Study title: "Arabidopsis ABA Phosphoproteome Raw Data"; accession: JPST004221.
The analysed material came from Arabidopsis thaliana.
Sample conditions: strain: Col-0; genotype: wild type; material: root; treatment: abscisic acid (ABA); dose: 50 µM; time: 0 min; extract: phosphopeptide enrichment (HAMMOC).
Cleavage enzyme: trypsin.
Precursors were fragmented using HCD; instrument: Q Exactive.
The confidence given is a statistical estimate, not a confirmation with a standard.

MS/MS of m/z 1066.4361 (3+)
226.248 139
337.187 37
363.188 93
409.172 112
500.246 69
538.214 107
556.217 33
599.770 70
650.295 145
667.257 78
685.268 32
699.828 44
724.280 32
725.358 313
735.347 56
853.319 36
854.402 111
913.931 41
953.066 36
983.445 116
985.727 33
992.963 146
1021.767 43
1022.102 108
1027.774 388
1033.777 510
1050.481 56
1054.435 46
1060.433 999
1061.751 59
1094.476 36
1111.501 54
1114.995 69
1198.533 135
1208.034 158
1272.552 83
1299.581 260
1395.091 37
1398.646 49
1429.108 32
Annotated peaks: y3 +SEK (363.188), y4 +H (500.246), y6 +PQ (725.358), y7 +E (854.402), y8 +E (983.445), y9 +Q (1111.501), y10 +S (1198.533), y10++ (599.770), y11 +T (1299.581), y11++ (650.295), y12 +V (1398.646), y12++ (699.828), y13++ +A (735.347), y16++ +KND (913.931), y18++ +GT (992.963), y19++ +D (1050.481), y20++ +E (1114.995), y22++ +GE (1208.034), y23++ +E (1272.552), y26+++ +S(ph)DE (985.727), y9-NH3 (1094.476), y26-H3PO4++ (1429.108), b6-H3PO4 (685.268), parent-H3PO4+++ (1033.777), parent-H2O+++ (1060.433)
Call: EIS(ph)DEEGEEDGTKNDAVTSQEEPQHSEK
P(correct): 0.99
Modifications: phosphorylation on S3
Molecular formula: C124H194N35O62P
Matched intensity: 74%
Cleavages seen: 17 of 27
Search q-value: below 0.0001
Stretches of unproven order: E1-I2, S3-E5, G7-E8, G11-T12, K13-D15, P23-Q24, S26-K28